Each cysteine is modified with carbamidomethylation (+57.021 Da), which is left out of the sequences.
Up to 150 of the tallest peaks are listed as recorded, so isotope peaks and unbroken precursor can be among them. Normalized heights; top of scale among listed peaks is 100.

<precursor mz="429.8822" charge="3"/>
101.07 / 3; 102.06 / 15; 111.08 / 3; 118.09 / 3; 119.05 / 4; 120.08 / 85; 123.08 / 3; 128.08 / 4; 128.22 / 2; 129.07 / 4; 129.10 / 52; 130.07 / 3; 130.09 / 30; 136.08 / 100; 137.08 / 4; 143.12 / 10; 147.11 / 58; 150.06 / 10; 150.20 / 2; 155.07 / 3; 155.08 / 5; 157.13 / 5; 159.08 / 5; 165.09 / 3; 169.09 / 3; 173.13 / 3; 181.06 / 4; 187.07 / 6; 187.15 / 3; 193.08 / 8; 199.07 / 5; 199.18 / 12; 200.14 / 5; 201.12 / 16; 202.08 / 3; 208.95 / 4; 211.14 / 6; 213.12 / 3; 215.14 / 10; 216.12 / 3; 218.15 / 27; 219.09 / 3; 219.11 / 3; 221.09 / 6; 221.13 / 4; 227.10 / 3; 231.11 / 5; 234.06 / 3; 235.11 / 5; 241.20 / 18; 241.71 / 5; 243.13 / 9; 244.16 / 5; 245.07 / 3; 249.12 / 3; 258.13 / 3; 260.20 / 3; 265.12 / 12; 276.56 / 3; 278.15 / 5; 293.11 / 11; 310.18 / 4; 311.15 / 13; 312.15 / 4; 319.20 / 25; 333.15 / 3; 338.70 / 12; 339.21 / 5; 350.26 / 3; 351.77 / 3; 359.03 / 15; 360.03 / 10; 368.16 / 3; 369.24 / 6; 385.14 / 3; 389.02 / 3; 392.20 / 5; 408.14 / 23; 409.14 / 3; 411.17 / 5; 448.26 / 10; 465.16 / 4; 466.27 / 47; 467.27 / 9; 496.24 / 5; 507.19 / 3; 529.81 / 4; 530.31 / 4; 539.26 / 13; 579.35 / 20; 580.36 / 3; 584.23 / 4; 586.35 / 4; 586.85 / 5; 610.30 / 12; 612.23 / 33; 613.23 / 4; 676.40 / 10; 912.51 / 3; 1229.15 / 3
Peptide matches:
1) YEDFGPLFTAK [99%]
Modified residues: none
Molecular formula: C62H86N12O18
Share of listed intensity explained: 64%
Bond coverage: 8 of 10
Protein: Plasma alpha-L-fucosidase (FUCA2, Q9BTY2)
Organism: Homo sapiens
Assignments: 147.11 [y1]; 218.15 [y2]; 319.20 [y3]; 466.27 [y4]; 579.35 [y5]; 676.40 [y6]; 338.70 [y6^2]; 293.11 [b2]; 408.14 [b3]; 612.23 [b5]; 129.10 [y1-18]; 130.09 [y1-17]; 200.14 [y2-18]; 201.12 [y2-17]; 448.26 [y4-18]; 265.12 [a2]; 584.23 [a5]; 155.08 [internal-GP]; 211.14 [internal-PL]; 221.13 [internal-FT-28]; 231.11 [internal-FT-18]; 249.12 [internal-FT]; 102.06 [Imm-E]; 120.08 [Imm-F]; 136.08 [Imm-Y]; 137.08 [Imm-Y isotope]; 339.21 [y6^2 isotope]; 409.14 [b3 isotope]; 467.27 [y4 isotope]; 580.36 [y5 isotope]

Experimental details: Organism of origin: Homo sapiens. Sample conditions: material: colorectal tissue, microdissected cells (FFPE); clinical group: adenoma. The digestion used trypsin. Fragmentation mode: HCD.